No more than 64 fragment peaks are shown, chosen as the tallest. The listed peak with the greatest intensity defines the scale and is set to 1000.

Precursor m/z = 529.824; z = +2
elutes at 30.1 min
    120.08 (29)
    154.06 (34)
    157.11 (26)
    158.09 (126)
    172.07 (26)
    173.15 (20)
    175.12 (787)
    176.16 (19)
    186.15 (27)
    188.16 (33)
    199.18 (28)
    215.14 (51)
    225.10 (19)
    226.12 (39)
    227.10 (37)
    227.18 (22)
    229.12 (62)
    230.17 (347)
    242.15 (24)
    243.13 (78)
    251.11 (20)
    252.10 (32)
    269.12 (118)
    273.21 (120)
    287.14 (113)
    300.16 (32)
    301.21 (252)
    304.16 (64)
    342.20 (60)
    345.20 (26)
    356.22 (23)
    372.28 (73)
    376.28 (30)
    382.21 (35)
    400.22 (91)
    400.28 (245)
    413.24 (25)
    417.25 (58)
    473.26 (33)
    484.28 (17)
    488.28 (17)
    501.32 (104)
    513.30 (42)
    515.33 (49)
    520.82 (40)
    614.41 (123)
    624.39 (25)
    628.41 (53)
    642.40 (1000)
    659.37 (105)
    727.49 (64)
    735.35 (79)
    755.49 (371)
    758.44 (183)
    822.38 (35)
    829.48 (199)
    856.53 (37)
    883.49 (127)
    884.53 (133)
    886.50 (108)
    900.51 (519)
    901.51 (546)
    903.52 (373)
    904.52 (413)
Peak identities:
m/z 175.12: y1
m/z 304.16: y2
m/z 417.25: y3
m/z 659.37: y5
m/z 758.44: y6
m/z 301.21: b1
m/z 400.28: b2
m/z 642.40: b4
m/z 755.49: b5
m/z 884.53: b6
m/z 157.11: y1-H2O
m/z 158.09: y1-NH3
m/z 287.14: y2-NH3
m/z 400.22: y3-NH3
m/z 513.30: y4-NH3
m/z 624.39: b4-H2O
m/z 273.21: a1
m/z 372.28: a2
m/z 501.32: a3
m/z 614.41: a4
m/z 727.49: a5
m/z 856.53: a6
m/z 520.82: precursor-H2O²⁺
m/z 199.18: internal LL-CO
m/z 215.14: internal EL-CO
m/z 227.18: internal LL
m/z 229.12: internal VE
m/z 243.13: internal EL
m/z 342.20: internal VEL
m/z 356.22: internal ELL
m/z 230.17: whole tag
Proposed peptides:
1. (tmt)-AVELLER (low, 45%)
2. (tmt)-AVEILER (low, 45%)
Leucine and isoleucine cannot be told apart here.
Neutral mass: 1057.633 Da

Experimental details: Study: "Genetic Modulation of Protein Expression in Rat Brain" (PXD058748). Sampled organism(s): Rattus norvegicus. The sample: material: whole brain. Digested with trypsin. Spectra from Orbitrap Fusion, fragmentation method HCD.